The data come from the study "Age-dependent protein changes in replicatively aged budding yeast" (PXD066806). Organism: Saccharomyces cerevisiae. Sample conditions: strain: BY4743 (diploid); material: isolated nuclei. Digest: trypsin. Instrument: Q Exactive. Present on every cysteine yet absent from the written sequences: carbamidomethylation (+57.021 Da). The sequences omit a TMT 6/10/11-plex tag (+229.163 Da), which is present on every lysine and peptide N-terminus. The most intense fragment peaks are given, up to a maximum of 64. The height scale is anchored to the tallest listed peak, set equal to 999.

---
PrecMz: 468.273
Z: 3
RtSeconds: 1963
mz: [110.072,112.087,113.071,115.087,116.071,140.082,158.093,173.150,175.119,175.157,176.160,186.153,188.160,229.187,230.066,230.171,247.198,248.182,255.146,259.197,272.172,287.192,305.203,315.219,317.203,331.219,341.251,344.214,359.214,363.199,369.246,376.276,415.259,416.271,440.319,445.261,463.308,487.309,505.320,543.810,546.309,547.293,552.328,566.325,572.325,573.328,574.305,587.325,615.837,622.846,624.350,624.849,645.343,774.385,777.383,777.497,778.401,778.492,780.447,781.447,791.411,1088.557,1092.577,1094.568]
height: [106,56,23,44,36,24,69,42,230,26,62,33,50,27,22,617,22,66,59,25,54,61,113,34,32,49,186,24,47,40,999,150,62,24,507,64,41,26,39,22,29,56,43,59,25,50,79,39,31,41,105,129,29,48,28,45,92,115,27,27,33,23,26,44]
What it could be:
1. SQEAEKPR | very strong
Modifications: only the fixed ones; Calculated monoisotopic mass: 1401.7982 Da; Share of listed intensity explained: 28%; Backbone bonds with an ion: 7 of 7; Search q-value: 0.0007; Organism: Saccharomyces cerevisiae; Precursor neutral mass: 1401.797 Da; Order not fixed by the main ion series: none
Peak annotations: {"y1": 175.119, "y2": 272.172, "y3++": 315.219, "y5++": 415.259, "y7++": 543.810, "b1": 317.203, "b2": 445.261, "b3": 574.305, "b4": 645.343, "b5": 774.385, "b6++": 566.325, "y1-NH3": 158.093, "y2-NH3": 255.146, "a3": 546.309, "immonium R-NH3": 112.087, "intact tag": 230.171}